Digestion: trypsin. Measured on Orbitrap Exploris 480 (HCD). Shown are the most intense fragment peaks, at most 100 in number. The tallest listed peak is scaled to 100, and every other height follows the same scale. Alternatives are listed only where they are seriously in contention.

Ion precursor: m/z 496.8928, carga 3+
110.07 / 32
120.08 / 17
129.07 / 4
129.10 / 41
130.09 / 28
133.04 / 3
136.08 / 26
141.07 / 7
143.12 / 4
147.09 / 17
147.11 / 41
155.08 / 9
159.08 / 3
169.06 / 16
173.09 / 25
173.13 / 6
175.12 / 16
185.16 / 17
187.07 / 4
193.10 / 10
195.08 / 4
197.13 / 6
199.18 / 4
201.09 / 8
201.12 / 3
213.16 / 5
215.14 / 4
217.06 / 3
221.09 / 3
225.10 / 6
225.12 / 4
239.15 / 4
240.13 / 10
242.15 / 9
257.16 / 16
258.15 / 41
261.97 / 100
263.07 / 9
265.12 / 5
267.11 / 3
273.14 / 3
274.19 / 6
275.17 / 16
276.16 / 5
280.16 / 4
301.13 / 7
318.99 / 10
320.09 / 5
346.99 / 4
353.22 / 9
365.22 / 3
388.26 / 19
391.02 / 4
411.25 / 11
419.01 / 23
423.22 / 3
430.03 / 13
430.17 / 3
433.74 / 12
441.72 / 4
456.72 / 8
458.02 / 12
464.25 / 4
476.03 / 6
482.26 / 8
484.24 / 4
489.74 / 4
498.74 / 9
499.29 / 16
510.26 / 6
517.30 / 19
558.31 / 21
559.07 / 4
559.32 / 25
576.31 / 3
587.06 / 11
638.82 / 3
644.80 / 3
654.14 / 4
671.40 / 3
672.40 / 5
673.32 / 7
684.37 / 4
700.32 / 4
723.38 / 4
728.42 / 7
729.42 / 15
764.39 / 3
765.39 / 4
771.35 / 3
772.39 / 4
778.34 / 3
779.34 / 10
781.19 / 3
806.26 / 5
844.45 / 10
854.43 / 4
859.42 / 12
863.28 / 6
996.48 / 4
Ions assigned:
ion	m/z
y1+ +K	147.11
y2+ +E	276.16
y3+ +F	423.22
y4+ +S	510.26
y5+ +Y	673.32
y6+ +V	772.39
y7+ +S	859.42
y8+ +H	996.48
y8++	498.74
y10++ +YE	644.80
b2+ +AE	201.09
y1-H2O+	129.10
y1-NH3+	130.09
y2-H2O+	258.15
y8-H2O++	489.74
y11-H2O++	700.32
a2+	173.09
internal-YEH	430.17
imm. H	110.07
imm. F	120.08
imm. Y	136.08
Candidate sequences:
1. AEYEHSVYSFEK (0.99)
Mods: none | Chemical formula: C68H93N15O23 | Monoisotopic mass: 1487.6569 Da | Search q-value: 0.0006 | Observed mass: 1487.657 Da
Further peaks fit a co-eluting peptide: M(ox)DGIFHVR/2 at m/z 495.75, with y1+ 175.12, b2+ 263.07, y2+ 274.19, b3+ 320.09, y3+ 411.25, y4+ 558.31, y5+ 671.40, y6+ 728.42